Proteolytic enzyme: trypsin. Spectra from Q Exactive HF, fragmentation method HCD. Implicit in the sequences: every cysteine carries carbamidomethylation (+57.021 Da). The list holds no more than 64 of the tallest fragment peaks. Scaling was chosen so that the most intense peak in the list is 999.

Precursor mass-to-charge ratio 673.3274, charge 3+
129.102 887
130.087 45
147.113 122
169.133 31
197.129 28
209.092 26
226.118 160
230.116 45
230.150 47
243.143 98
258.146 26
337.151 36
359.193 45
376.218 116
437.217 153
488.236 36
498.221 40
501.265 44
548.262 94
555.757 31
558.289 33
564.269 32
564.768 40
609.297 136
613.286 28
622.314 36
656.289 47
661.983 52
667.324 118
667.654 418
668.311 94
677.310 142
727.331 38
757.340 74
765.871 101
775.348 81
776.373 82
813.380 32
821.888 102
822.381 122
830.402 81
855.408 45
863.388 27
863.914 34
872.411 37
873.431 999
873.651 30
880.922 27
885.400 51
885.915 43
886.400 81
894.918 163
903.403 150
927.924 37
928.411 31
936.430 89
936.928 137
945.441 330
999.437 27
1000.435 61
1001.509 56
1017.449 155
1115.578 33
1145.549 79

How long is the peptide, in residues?
The peptide has 18 residues.

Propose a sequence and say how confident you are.
1. KTEEGETQNKPVEGDTQK | firm

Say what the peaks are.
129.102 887 y1-H2O+
130.087 45 y1-NH3+
147.113 122 y1+
169.133 31 internal PV-CO
197.129 28 internal PV
209.092 26 ?
226.118 160 ?
230.116 45 internal TQ
230.150 47 b2+
243.143 98 internal NK
258.146 26 y2-NH3+
337.151 36 ?
359.193 45 b3+
376.218 116 y3+
437.217 153 y8++
488.236 36 b4+
498.221 40 internal PVEGD
501.265 44 y9++
548.262 94 y5+
555.757 31 ?
558.289 33 y10++
564.269 32 b10-H2O++
564.768 40 b10-NH3++
609.297 136 ?
613.286 28 b11-NH3++
622.314 36 y11++
656.289 47 b6-H2O+
661.983 52 ?
667.324 118 p-H2O+++
667.654 418 p-NH3+++
668.311 94 ?
677.310 142 y6+
727.331 38 b13-NH3++
757.340 74 b7-H2O+
765.871 101 y14++
775.348 81 b7+
776.373 82 y7+
813.380 32 b15-NH3++
821.888 102 b15++
822.381 122 ?
830.402 81 y15++
855.408 45 y8-H2O+
863.388 27 b16-H2O++
863.914 34 ?
872.411 37 b16++
873.431 999 y8+
873.651 30 ?
880.922 27 ?
885.400 51 b8-H2O+
885.915 43 y16-H2O++
886.400 81 y16-NH3++
894.918 163 y16++
903.403 150 b8+
927.924 37 b17-NH3++
928.411 31 ?
936.430 89 b17++
936.928 137 y17-NH3++
945.441 330 y17++
999.437 27 b9-H2O+
1000.435 61 b9-NH3+
1001.509 56 y9+
1017.449 155 b9+
1115.578 33 y10+
1145.549 79 b10+

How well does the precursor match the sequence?
The calculated value is m/z 673.3273, and the resulting error is +0.2 ppm.

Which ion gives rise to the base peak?
You are looking at y8+ at m/z 873.431, which corresponds to the last 8 residues (PVEGDTQK), charge 1+.